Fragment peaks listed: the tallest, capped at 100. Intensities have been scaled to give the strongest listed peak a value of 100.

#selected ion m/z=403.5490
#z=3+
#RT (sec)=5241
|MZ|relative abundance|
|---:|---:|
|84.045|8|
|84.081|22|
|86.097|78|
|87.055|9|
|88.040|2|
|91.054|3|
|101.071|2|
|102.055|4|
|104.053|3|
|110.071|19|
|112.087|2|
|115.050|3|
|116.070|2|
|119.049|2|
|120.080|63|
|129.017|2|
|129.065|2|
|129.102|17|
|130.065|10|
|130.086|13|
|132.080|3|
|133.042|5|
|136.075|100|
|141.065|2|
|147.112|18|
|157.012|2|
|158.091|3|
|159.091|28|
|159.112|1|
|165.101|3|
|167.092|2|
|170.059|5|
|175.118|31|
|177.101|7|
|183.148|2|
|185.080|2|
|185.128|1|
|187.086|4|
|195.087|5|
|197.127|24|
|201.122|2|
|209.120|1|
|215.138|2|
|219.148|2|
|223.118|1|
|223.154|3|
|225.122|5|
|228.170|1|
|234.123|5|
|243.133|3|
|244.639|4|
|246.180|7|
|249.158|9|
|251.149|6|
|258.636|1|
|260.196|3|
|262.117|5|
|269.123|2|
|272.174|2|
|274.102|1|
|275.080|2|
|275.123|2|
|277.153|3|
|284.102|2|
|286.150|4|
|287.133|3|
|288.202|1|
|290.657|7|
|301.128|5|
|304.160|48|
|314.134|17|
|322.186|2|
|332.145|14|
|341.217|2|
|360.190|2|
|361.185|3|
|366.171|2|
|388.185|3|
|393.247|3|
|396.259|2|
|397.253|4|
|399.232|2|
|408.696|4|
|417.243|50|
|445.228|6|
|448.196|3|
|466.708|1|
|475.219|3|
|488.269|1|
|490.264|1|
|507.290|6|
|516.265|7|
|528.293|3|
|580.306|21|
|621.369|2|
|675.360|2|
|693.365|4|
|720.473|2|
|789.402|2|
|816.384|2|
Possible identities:
1) GHHLAWNFVK [high]
Mods: none
Chemical formula: C58H81N17O12
Monoisotopic mass: 1207.6251 Da
Explained intensity: 46%
Protein: Aminopeptidase (erap2, A0A671VRM2)
Organism: Sparus aurata
Measured neutral mass: 1207.625 Da
Fragment matches:
86.097 L/I immonium
120.080 F immonium
159.091 W immonium
197.127 y3 2+
84.081 K-NH3 immonium
110.071 H immonium
147.112 y1
129.102 y1-H2O
314.134 b3-H2O
332.145 b3
130.086 y1-NH3
87.055 N immonium
246.180 y2
516.265 b5
445.228 b4
507.290 y4
195.087 b2
693.365 y5
408.696 b7 2+
393.247 y3
448.196 int. WNF
361.185 int. NFV
322.186 int. HLA
816.384 b7
167.092 a2
490.264 y4-NH3
223.118 b4 2+
488.269 a5
228.170 y2-H2O
258.636 b5 2+

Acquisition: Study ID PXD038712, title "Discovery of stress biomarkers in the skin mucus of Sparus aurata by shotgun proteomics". The sample is from Sparus aurata. Experimental condition: material: skin mucus; treatment: hypoxia. The digestion used trypsin. Mass spectrometer: Q Exactive.